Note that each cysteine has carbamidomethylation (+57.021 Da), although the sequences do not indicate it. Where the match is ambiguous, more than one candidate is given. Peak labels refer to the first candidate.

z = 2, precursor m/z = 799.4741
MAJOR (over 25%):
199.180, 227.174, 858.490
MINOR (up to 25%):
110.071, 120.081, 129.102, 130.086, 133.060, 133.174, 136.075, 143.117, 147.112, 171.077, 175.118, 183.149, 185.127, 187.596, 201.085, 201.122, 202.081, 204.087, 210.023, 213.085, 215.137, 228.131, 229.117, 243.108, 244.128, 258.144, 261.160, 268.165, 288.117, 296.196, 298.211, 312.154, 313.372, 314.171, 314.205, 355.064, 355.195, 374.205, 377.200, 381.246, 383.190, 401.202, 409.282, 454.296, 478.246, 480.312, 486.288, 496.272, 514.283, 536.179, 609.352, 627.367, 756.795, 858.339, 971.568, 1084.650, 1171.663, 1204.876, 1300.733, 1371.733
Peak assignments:
147.11,y1
377.20,y3
478.25,y4
858.49,y8
971.57,y9
486.29,y9(2+)
1084.65,y10
1300.73,y12
227.17,b2
298.21,b3
514.28,b5
627.37,b6
129.10,y1-H2O
130.09,y1-NH3
258.14,y2-H2O
496.27,b5-H2O
609.35,b6-H2O
199.18,a2
185.13,internal IA
201.09,internal AQ[Deamidated]
201.12,internal SL
215.14,internal LT
268.17,internal IPG
288.12,internal AQ[Deamidated]S
296.20,internal SLI-H2O
314.17,internal IAQ[Deamidated]
314.21,internal SLI
381.25,internal LIPG
401.20,internal IAQ[Deamidated]S
Putative peptide: IIAQ[Deamidated]SLIPGILTTEK - 98%
Modifications: deamidation on Q4
Molecular formula: C73H128N16O23
Explained intensity: 68%
Cleavages seen: 8 of 14
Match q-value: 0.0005
From protein: Clustered mitochondria protein homolog (clua, O15818)
Protein positions: 532-546
Organism: Dictyostelium discoideum

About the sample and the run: Species in the dataset: Dictyostelium discoideum and Salmonella enterica subsp. enterica serovar Typhimurium str. 14028S. Sample conditions: fraction: gel slice 3. Enzyme: trypsin. The measurements used Q Exactive as the mass spectrometer and HCD for fragmentation.